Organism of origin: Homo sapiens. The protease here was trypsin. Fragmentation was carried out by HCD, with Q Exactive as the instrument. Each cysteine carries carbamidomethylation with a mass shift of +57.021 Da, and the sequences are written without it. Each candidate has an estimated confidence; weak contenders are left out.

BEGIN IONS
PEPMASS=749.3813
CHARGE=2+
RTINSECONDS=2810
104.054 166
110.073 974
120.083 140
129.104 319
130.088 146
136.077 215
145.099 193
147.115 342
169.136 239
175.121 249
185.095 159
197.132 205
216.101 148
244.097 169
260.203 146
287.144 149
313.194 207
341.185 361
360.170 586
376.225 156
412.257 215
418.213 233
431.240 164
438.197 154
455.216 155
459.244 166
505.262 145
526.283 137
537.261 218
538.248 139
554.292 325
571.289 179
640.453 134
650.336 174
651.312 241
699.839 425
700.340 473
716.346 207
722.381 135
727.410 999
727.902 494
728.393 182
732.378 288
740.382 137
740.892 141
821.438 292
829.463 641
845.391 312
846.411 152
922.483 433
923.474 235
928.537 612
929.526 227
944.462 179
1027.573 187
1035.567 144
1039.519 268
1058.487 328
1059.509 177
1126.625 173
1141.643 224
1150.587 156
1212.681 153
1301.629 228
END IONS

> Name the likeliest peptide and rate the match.
VPSGVNVEGAEVHGF [99%]

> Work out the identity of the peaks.
mz,ion
110.07,H immonium
120.08,F immonium
169.14,a2
197.13,b2
341.19,b4
360.17,y3
459.24,y4
537.26,b6-17
554.29,b6
651.31,y13^2
699.84,y14^2
700.34,y14^2+i
716.35,y7
740.38,prec-18^2
821.44,b9-18
845.39,y8
944.46,y9
1039.52,b11
1058.49,y10
1301.63,y13

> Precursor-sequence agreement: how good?
Calc. m/z 749.3703, error +14.7 ppm.

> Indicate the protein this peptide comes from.
Prolyl 3-hydroxylase 2 (P3H2, Q8IVL5), residues 411 to 425.

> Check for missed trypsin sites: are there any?
Zero.